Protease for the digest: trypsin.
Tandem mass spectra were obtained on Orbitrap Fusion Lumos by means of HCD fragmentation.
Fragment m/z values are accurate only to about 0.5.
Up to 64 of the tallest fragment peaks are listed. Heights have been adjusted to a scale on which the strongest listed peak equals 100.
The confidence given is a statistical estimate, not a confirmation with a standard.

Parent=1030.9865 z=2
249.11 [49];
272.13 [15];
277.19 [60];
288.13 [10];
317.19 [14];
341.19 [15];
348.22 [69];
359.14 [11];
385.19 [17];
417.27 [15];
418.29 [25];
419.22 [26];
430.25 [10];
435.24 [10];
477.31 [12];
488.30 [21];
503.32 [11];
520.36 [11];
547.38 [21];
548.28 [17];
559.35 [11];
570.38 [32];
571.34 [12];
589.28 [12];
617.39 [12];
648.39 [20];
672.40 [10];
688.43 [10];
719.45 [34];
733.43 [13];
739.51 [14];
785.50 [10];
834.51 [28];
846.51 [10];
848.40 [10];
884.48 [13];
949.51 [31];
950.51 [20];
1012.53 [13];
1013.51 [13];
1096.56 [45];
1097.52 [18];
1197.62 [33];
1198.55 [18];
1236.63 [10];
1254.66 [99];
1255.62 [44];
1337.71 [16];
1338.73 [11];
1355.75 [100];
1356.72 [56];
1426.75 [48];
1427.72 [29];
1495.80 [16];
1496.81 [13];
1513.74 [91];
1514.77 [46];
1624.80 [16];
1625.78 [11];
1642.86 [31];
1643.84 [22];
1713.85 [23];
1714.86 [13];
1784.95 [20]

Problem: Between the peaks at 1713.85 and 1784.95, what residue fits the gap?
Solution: The match is alanine (A): gap 71.10, residue mass 71.04.

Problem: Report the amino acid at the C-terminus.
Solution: K, lysine.

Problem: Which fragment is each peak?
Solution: 317.19 -> y3 +AVK, 418.29 -> y4 +T, 547.38 -> y5 +E, 648.39 -> y6 +T, 719.45 -> y7 +A, 834.51 -> y8 +D, 949.51 -> y9 +D, 1096.56 -> y10 +F, 1197.62 -> y11 +T, 1254.66 -> y12 +G, 1355.75 -> y13 +T, 1426.75 -> y14 +A, 1513.74 -> y15 +S, 1642.86 -> y16 +E, 1713.85 -> y17 +A, 1784.95 -> y18 +A, 277.19 -> b2 +YL, 348.22 -> b3 +A, 419.22 -> b4 +A, 548.28 -> b5 +E, 1236.63 -> y12-18, 1337.71 -> y13-18, 1495.80 -> y15-18, 1624.80 -> y16-18, 848.40 -> y17-18^2, 617.39 -> b6-18, 688.43 -> b7-18, 846.51 -> b9-18, 249.11 -> a2, 520.36 -> a5, 950.51 -> y9 M+1, 1097.52 -> y10 M+1, 1198.55 -> y11 M+1, 1255.62 -> y12 M+1, 1338.73 -> y13-18 M+1, 1356.72 -> y13 M+1, 1427.72 -> y14 M+1, 1496.81 -> y15-18 M+1, 1714.86 -> y17 M+1

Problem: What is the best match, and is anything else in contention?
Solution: YLAAESATGTFDDATETAVK
Conf.: 0.99
Next best: none found

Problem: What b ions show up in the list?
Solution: b2, b3, b4 and b5.

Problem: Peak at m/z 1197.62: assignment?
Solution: Assignment for m/z 1197.62: y11, i.e. the last 11 residues (TFDDATETAVK), charge 1+.

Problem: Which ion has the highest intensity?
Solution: m/z 1355.75: y13, the last 13 residues (TGTFDDATETAVK), charge 1+.